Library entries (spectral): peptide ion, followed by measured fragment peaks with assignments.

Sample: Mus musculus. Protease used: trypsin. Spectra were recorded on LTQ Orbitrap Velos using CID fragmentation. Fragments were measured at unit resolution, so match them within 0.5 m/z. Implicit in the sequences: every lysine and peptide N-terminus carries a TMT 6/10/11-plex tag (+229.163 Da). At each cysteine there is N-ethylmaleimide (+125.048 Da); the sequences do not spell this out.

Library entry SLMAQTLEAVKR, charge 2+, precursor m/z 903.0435
<peaks>
317.1/155 b1
318.2/62
402.2/63 a2
430.3/230 b2
431.3/70 b2 13C
532.4/115 y2
533.5/81
561.3/264 b3
562.3/217
631.4/58 y3
632.4/379 b4
633.4/202 b4 13C
649.5/74
689.0/58
702.5/550 y4
703.5/305 y4 13C
732.5/60 a5
745.4/86
747.0/60
760.3/174 b5
761.4/215
762.3/60
771.4/55
772.6/63
788.8/65
802.3/80
815.8/153
816.5/406
817.6/182
818.5/67
824.8/364
825.6/999
826.5/176
831.5/226 y5
832.6/140 y5 13C
860.5/145
861.5/178 b6
862.5/154
864.4/81
870.4/64
871.5/220
872.7/88
873.5/971
874.4/94
875.2/62
879.6/104
880.8/167
881.7/407
882.5/168
883.6/107
884.5/70
885.4/135
886.3/351
887.6/94
888.5/99
894.7/972
895.6/159
944.6/94 y6
945.7/203
957.5/92 b7-NH3
969.0/62
974.6/104 b7
975.6/129
1028.5/56
1039.8/54
1045.6/252 y7
1046.6/296
1068.7/95
1076.7/58
1086.6/71 b8-NH3
1103.5/368 b8
1104.6/415
1105.6/93
1156.7/153 y8-NH3 or b9-H2O
1157.7/111
1173.7/161 y8
1174.6/450 b9
1175.6/218 b9 13C
1176.7/75
1201.6/55
1227.7/64 y9-NH3
1244.8/202 y9
1245.6/401
1246.5/84
1274.7/170
1375.7/93 y10
1376.7/377
1489.9/264
1576.8/184
1630.9/115 b11
1631.8/306
1632.9/80
1633.9/119
1647.8/393
1648.9/524
1649.9/340
1651.0/355
1651.9/360
1652.9/71
1653.9/60
</peaks>
Match probability: 0.99

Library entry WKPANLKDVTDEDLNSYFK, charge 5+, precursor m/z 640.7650
<peaks>
223.1/17
262.3/36
283.2/12
343.8/48
375.3/16
376.3/233 y1
377.3/41 y1 13C
378.3/46
387.4/32
418.3/22
435.3/43
436.1/18
491.8/10
492.7/11
509.4/32
510.1/10
522.4/37
523.3/659 y2
524.4/178 y2 13C
525.4/14
547.8/37
548.8/11
551.2/17
578.8/15
579.5/26
580.9/123 b9+++
603.1/18
605.2/11
608.0/22
613.2/13
614.4/63
615.4/21
618.9/16
620.5/38
621.8/15
622.9/17
624.0/13
625.0/538
626.0/46
627.0/14
627.8/15
628.5/15
629.6/595
630.6/58
631.6/37
632.5/21
633.9/143
650.1/20
652.7/43
653.4/22
654.6/103
658.2/51
659.0/330
660.5/10
661.3/91
662.2/29
663.4/38
665.8/572
666.5/97
667.5/10
670.3/292
671.0/52
671.8/17
686.4/132 y3
687.5/52 y3 13C
688.6/12
695.7/134 b12+++
696.5/17
702.5/105
703.2/29
704.1/11
707.1/163
707.9/17
728.2/17
729.0/21
734.3/446 b13+++
772.0/478
773.2/78
774.3/20
777.6/64
778.5/12
810.1/485 b15+++ or y17+++
811.2/26
826.9/48
827.6/22
833.0/999
834.0/38
839.0/666 b16+++
840.3/37
869.5/13
881.7/12
887.5/196 y5
888.3/56
893.4/462 b17+++
894.2/31
894.9/11
</peaks>
Match probability: 0.99

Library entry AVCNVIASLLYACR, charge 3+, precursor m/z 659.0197
<peaks>
288.2/46
298.1/32
344.1/36
376.3/110
398.4/30
403.2/144 y2
404.3/33 y2 13C
407.4/38
421.3/117 b5++
433.2/55
447.3/24
459.1/109
463.5/30
469.3/35
473.2/65
474.2/216 y3
475.3/85 y3 13C
476.3/28
477.9/377 b6++
482.1/66
489.4/43
498.1/38
502.3/37
511.3/22 y8++
512.1/24
513.5/308 b7++
514.3/22
526.2/48
530.3/63
544.3/27
545.4/26
546.4/103
547.7/254 b8-H2O++
548.3/289
552.4/40
557.0/167 b8++
561.4/54
568.3/42
570.3/151
572.4/22
585.5/27
588.4/44
589.2/23
590.5/22
593.6/67
594.4/92
595.4/25
599.4/24
602.8/197
603.6/24
604.6/999 b9-H2O++
605.6/67
611.2/32
613.5/140 b9++
614.9/33
616.2/38
623.2/66
624.3/43
631.3/59
637.3/604 y4
638.2/239 y4 13C
639.3/50
641.3/609
642.3/194
645.4/27
647.4/40
650.4/84
670.2/468 b10++
698.5/24
702.0/23
742.3/84 b4
743.3/45 b4 13C
750.3/442 y5
751.5/623 b11++
752.4/107
753.3/21
786.8/113 b12++
787.5/203
801.2/28
812.6/31
841.4/190 b5
842.5/125 b5 13C
855.5/25
863.4/43 y6
864.5/29 y6 13C
901.5/42
932.1/22
942.4/23
944.4/49
950.4/88 y7
951.4/69
954.5/46 b6
955.4/32 b6 13C
1004.6/22
1021.4/101 y8
1022.4/77 y8 13C
1094.5/144 b8-H2O
1095.5/139
1134.6/25 y9
1204.5/62
</peaks>
Match probability: 0.99

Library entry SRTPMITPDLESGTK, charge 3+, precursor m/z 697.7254
<peaks>
314.1/14
376.2/17
462.4/11
486.8/37
495.0/30
504.9/14
508.9/55 b7++
514.2/12
515.5/20
528.9/13
534.4/38 y3
535.4/14 y3 13C
538.4/48 y8++
570.8/12
588.0/13
592.6/21
597.3/15
605.7/27
613.5/20
614.9/298 b9++
616.8/16
619.5/27
620.5/12
621.4/153 y4
622.3/13 y4 13C
626.3/41
630.3/14
631.4/75
632.6/14
633.5/11
644.5/13
645.9/14
649.1/16
655.0/19
658.8/17
664.7/22
665.4/14
666.3/13
668.5/14
671.4/98 b4 or b10++
675.2/999
676.2/102
677.0/103
679.1/14
682.8/203
683.8/36
685.9/37
687.3/21
688.7/46
689.3/63
690.0/47
691.8/79
721.9/15
732.4/28 y5-H2O
733.7/15
736.0/134 b11++
750.4/50 y5
751.5/21 y5 13C
752.7/14
757.2/26
758.8/14
770.6/21
771.3/12
779.6/53 b12++
790.6/49
793.0/13
800.1/12
806.0/20
815.0/13
827.6/14
836.8/12
841.4/31
844.6/11
863.5/94 y6
864.3/15 y6 13C
878.9/11
892.3/12
915.6/22 b6
922.3/26
923.2/17
930.4/18
931.2/23
958.8/32
960.1/24
967.2/98
968.3/51
968.9/85
969.6/21
972.7/31
978.6/14
998.6/13
999.5/26 b7-NH3
1016.6/51 b7
1075.5/44
1076.5/22
1165.4/13
1174.3/18
1220.5/31
1228.5/17
1240.6/17
</peaks>
Match probability: 0.99

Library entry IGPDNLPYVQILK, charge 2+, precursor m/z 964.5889
<peaks>
315.2/121 a1
343.3/107 b1
376.3/255 y1
400.3/88 b2
475.4/67
489.4/187 y2
490.4/66 y2 13C
584.4/81 a4 or y3-H2O
602.5/155 y3
612.3/745 b4
613.4/253 b4 13C
713.5/92 y4-NH3
714.5/71
726.4/276 b5
727.5/100 b5 13C
730.5/270 y4
731.5/105 y4 13C
766.2/71
793.9/143
794.6/71
797.0/66
808.8/85
811.3/263
812.4/234
824.3/75
829.6/84 y5
830.5/133
838.5/98
839.5/657 b6
840.5/529
841.6/114
886.6/236
892.2/102
894.5/84
903.2/62
906.8/118
909.6/62
916.0/123
929.5/124
935.9/127
937.8/74
942.2/154
943.0/104
944.0/225
947.4/292
955.1/107
956.4/494
957.1/126
982.2/68
992.6/87 y6
1022.2/135
1031.8/101
1036.7/105
1038.0/75
1046.1/83
1052.5/72
1054.5/102
1058.3/68
1077.4/77
1087.6/63
1088.7/83
1089.6/582 y7
1090.7/950
1091.6/312
1092.7/70
1100.7/85
1109.6/86
1111.3/64
1114.7/66
1117.9/65
1135.5/80
1138.9/112
1157.6/81
1180.9/77
1185.8/66 y8-NH3
1199.6/230
1202.7/83 y8
1203.8/154
1221.3/63
1316.7/454 y9
1317.7/999
1318.8/156
1326.8/92 b10
1327.7/248
1346.6/86
1439.7/65 b11
1440.7/198
1451.8/73
1454.7/77
1529.9/266
1553.8/235
1555.0/78
1585.8/71 y12
1586.7/373
1587.6/103
1700.1/81
1772.0/213
1773.0/190
1773.9/150
1775.0/339
</peaks>
Match probability: 0.99